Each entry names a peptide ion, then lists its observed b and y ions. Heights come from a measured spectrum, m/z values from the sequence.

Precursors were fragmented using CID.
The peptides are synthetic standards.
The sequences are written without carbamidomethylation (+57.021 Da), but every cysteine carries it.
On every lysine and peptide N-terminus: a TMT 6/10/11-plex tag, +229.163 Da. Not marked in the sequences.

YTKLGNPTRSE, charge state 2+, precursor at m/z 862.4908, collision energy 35
391.19 4 = y3
393.23 14 = b1
492.24 3 = y4
494.28 6 = b2
511.33 5 = b5^2
568.35 40 = b6^2
589.29 39 = y5
615.85 6 = y9^2
616.87 9 = b7^2
666.38 21 = y10^2
667.40 21 = b8^2
703.34 14 = y6
745.45 100 = b9^2
760.36 43 = y7
788.96 33 = b10^2
851.54 16 = b3
873.44 22 = y8
964.62 26 = b4
1021.64 16 = b5
1135.69 77 = b6
1230.70 14 = y9
1232.74 2 = b7
1331.75 28 = y10
1333.79 8 = b8
1489.89 1 = b9

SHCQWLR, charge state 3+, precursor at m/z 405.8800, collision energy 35
175.12 21 = y1
227.63 20 = b2^2
288.20 21 = y2
307.65 27 = b3^2
317.20 12 = b1
371.68 40 = b4^2
381.69 59 = y5^2
454.26 100 = b2
464.72 15 = b5^2
474.28 70 = y3
521.26 11 = b6^2
602.34 39 = y4
614.29 8 = b3
742.35 3 = b4
762.37 18 = y5

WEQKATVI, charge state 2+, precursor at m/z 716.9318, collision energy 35
416.25 10 = b1
515.81 23 = b4^2
545.29 16 = b2
551.33 33 = b5^2
601.85 100 = b6^2
651.38 77 = b7^2
673.35 11 = b3
760.51 6 = y5
888.57 14 = y6
1017.61 14 = y7
1101.65 2 = b5
1202.69 2 = b6

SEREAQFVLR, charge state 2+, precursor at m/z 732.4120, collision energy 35
446.24 38 = b2
509.79 44 = y8^2
534.34 6 = y4
539.28 19 = b7^2
588.81 62 = b8^2
602.35 31 = b3
645.36 100 = b9^2
662.40 6 = y5
862.48 25 = y7
1018.58 19 = y8
1077.55 12 = b7
1176.62 12 = b8
1289.71 75 = b9

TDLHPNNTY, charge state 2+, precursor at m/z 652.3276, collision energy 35
283.13 2 = y2
348.70 1 = b4^2
397.17 3 = y3
446.24 5 = b2
454.25 10 = b6^2
511.21 41 = y4
559.33 2 = b3
561.79 100 = b8^2
608.27 57 = y5
696.39 89 = b4
793.44 3 = b5
858.41 3 = y7
907.48 8 = b6
1021.53 6 = b7

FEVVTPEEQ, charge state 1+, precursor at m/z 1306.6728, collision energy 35
377.24 3 = b1
502.21 3 = y4
506.28 36 = b2
603.26 2 = y5
605.35 41 = b3
704.42 57 = b4
805.47 100 = b5
902.52 1 = b6
1031.56 17 = b7
1160.60 49 = b8

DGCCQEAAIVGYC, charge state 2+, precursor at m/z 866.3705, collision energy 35
342.11 8 = y2
345.20 16 = b1
399.13 26 = y3
402.22 2 = b2
498.20 36 = y4
562.25 4 = b3
611.29 19 = y5
682.32 9 = y6
722.28 4 = b4
753.36 9 = y7
850.34 19 = b5
882.40 3 = y8
979.38 6 = b6
1010.46 3 = y9
1050.42 15 = b7
1121.46 39 = b8
1170.49 5 = y10
1234.54 80 = b9
1333.61 100 = b10
1387.54 4 = y12
1390.63 14 = b11
1553.69 3 = b12

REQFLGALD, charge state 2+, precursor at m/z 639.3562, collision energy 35
247.13 3 = y2
386.27 3 = b1
395.72 4 = b4^2
452.27 11 = b5^2
480.78 26 = b6^2
488.27 3 = y5
515.31 7 = b2
516.30 100 = b7^2
572.84 55 = b8^2
763.40 3 = y7
790.44 4 = b4
903.52 6 = b5
960.55 4 = b6
1031.58 15 = b7